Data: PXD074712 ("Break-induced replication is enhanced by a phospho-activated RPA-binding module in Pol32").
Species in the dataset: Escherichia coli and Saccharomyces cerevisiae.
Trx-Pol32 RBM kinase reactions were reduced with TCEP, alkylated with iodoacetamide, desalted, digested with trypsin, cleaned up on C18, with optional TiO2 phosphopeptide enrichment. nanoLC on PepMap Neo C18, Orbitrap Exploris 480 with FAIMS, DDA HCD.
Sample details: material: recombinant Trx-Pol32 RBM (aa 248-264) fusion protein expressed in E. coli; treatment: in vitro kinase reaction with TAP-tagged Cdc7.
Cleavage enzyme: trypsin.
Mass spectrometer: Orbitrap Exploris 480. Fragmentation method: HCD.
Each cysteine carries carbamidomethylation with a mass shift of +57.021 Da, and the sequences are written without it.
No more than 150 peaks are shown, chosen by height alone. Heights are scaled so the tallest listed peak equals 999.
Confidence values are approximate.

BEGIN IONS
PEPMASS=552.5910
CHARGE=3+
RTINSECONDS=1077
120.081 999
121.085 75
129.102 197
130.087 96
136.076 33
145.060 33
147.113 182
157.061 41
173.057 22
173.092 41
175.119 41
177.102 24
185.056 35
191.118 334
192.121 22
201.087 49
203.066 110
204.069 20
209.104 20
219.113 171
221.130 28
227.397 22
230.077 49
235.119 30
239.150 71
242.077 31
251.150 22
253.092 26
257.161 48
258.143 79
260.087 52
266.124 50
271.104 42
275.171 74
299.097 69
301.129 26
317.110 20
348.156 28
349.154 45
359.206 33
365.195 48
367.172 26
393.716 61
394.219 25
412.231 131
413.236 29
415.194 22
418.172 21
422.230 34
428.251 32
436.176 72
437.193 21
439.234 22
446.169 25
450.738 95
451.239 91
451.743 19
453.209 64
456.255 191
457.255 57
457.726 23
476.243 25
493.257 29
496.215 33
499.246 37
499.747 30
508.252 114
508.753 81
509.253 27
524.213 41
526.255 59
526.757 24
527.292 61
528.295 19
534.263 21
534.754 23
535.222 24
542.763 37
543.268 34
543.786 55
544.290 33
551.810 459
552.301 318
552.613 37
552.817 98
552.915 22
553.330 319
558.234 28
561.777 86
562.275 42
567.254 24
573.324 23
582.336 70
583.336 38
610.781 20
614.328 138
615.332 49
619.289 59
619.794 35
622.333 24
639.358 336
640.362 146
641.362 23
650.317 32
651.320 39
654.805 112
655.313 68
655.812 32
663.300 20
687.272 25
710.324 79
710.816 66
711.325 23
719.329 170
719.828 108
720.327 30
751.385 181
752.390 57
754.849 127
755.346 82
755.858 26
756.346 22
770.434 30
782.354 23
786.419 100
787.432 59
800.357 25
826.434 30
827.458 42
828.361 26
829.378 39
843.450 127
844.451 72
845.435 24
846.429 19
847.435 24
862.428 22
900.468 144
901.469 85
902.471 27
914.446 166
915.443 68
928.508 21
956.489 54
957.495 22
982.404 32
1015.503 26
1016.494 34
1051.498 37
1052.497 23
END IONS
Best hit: FAEADAHYHSAPPSR (confidence 0.99)
Elemental formula: C73H102N22O23; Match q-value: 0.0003; Species: Escherichia coli; Measured neutral mass: 1654.751 Da; Order taken from the database: P13-S14
Fragment annotation:
120.081,imm F
121.085,imm F M+1
136.076,imm Y
173.092,AE-CO internal
175.119,y1
191.118,a2
192.121,a2 M+1
201.087,AE internal
209.104,AH internal
219.113,b2
301.129,HY internal
348.156,b3
359.206,y3
439.234,y4-NH3
456.255,y4
457.255,y4 M+1
457.726,y8++
526.255,y9++
526.757,y9++ M+1
527.292,y5
528.295,y5 M+1
561.777,y10++
562.275,y10++ M+1
610.781,y11-NH3++
614.328,y6
615.332,y6 M+1
619.289,y11++
619.794,y11++ M+1
654.805,y12++
710.324,y13-H2O++
710.816,y13-NH3++
711.325,y13-NH3++ M+1
719.329,y13++
719.828,y13++ M+1
720.327,y13++ M+2
751.385,y7
752.390,y7 M+1
754.849,y14++
755.346,y14++ M+1
914.446,y8
915.443,y8 M+1
1051.498,y9
1052.497,y9 M+1